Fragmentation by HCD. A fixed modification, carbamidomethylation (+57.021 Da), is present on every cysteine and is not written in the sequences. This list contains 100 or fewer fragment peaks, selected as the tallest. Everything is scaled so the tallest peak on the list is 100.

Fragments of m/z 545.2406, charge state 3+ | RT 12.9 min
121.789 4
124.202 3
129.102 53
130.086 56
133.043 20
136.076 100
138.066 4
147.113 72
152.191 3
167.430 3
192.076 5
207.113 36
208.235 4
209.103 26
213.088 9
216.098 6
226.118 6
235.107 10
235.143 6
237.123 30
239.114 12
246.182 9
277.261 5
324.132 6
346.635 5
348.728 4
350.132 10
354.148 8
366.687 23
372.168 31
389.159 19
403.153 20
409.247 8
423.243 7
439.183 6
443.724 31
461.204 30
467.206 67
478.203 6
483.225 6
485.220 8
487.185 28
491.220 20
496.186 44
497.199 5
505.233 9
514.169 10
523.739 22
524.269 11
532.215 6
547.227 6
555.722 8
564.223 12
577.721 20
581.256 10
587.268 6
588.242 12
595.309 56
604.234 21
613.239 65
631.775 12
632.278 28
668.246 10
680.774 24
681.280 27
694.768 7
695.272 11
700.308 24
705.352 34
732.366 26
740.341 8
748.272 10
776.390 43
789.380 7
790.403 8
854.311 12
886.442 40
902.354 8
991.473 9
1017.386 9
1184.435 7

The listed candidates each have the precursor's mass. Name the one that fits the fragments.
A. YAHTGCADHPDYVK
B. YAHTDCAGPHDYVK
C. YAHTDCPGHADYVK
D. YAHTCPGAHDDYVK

C, namely YAHTDCPGHADYVK.

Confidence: 99%
Peak identities:
mz,ion
129.102,y1-H2O
130.086,y1-NH3
133.043,imm C(cam)
136.076,imm Y
147.113,y1
207.113,a2
209.103,internal AH
235.107,b2
239.114,internal HT
246.182,y2
324.132,internal HAD
350.132,internal ADY
366.687,y6++
372.168,b3
409.247,y3
443.724,y8++
467.206,y12+++
478.203,internal PGHAD
514.169,internal HTDC
523.739,y9++
524.269,y4
555.722,b10++
581.256,y10++
588.242,b5
595.309,y5
604.234,b11-H2O++
613.239,b11++
631.775,y11++
694.768,b12++
695.272,b12++ isotope
700.308,y12++
732.366,y6
748.272,b6
789.380,y7
886.442,y8
902.354,b8